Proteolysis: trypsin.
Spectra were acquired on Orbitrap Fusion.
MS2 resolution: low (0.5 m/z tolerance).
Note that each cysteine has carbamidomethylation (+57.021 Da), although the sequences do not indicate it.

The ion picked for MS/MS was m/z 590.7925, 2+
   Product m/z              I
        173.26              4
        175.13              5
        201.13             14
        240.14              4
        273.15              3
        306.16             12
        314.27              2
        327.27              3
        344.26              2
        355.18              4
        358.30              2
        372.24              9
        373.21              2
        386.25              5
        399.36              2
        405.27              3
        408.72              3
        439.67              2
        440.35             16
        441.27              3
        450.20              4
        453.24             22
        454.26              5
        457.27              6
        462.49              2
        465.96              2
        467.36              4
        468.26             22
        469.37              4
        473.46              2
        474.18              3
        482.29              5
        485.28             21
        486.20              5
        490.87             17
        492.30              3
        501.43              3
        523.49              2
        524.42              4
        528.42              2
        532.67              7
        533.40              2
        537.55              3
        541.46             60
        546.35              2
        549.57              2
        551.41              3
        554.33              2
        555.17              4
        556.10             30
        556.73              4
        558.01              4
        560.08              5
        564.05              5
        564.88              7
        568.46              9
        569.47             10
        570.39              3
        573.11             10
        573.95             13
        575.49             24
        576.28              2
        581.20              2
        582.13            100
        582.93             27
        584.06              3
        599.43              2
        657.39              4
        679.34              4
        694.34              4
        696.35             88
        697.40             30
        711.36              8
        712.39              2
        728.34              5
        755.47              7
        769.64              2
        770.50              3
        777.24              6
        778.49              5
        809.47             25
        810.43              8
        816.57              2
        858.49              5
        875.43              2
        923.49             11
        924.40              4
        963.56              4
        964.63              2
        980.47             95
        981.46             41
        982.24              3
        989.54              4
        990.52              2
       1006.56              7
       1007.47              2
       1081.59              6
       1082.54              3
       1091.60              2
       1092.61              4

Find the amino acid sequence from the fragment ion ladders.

Precursor at m/z 590.7925 and 2+, hence neutral mass 1179.570 Da.

y-ion series, C-terminus onward, starting at 19.018 (water plus a proton):
y1 175.13: +156.11 = R
y2 306.16: +131.03 = M
y3 453.24: +147.08 = F
y5 696.35: +243.11 = a gap consistent with D + K/Q, or E + N, or G + W, or R + S
y6 809.47: +113.12 = L/I
y7 923.49: +114.02 = N
y8 980.47: +56.98 = G
y9 1081.59: +101.12 = T
Spacing between the final y ion and MH+: 98.99 = V

b ions in order from the N-terminus, measured from a proton (1.007):
b2 201.13: +200.12 = a gap consistent with A + E, or L/I + S, or T + V
b4 372.24: +171.11 = a gap consistent with G + N
b5 485.28: +113.04 = L/I
b6 599.43: +114.15 = N
b7 728.34: +128.91 = E
b8 875.43: +147.09 = F
b9 1006.56: +131.13 = M
Step from the final b ion to the whole peptide (MH+ - H2O): 156.01 = R

The spectrum is assigned to VTGNINEFMR, calculated mass 1179.571 Da. Caveat: nothing in these steps tells L from I.

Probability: 0.99
Fragment annotation: 175.13 y1, 306.16 y2, 453.24 y3, 696.35 y5, 809.47 y6, 923.49 y7, 980.47 y8, 490.87 y8 2+, 1081.59 y9, 541.46 y9 2+, 201.13 b2, 372.24 b4, 485.28 b5, 599.43 b6, 728.34 b7, 875.43 b8, 1006.56 b9, 679.34 y5-NH3, 240.14 b3-H2O, 355.18 b4-NH3, 467.36 b5-H2O, 468.26 b5-NH3, 711.36 b7-NH3, 858.49 b8-NH3, 989.54 b9-NH3, 457.27 a5, 582.13 p-H2O 2+, 373.21 b4 isotope, 454.26 y3 isotope, 469.37 b5-NH3 isotope, 486.20 b5 isotope, 697.40 y5 isotope, 712.39 b7-NH3 isotope, 810.43 y6 isotope, 924.40 y7 isotope, 981.46 y8 isotope, 990.52 b9-NH3 isotope, 1007.47 b9 isotope, 1082.54 y9 isotope